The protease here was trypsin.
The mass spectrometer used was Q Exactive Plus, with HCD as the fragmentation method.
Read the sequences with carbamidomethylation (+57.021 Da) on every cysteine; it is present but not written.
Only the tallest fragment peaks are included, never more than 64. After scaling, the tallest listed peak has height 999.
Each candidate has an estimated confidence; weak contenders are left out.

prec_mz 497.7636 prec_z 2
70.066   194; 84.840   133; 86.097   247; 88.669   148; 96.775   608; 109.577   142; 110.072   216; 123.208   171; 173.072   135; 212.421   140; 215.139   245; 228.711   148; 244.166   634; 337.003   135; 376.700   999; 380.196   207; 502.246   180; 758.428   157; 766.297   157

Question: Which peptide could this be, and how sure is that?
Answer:
- IEHIEEPK 0.98

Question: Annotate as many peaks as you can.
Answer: 70.066 (imm(P)), 86.097 (imm(L/I)), 110.072 (imm(H)), 215.139 (a2+), 244.166 (y2+), 376.700 (y6++), 380.196 (b3+), 502.246 (y4+)

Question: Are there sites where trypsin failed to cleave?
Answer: None.

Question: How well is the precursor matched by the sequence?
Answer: Expected m/z 497.7638; deviation -0.5 ppm.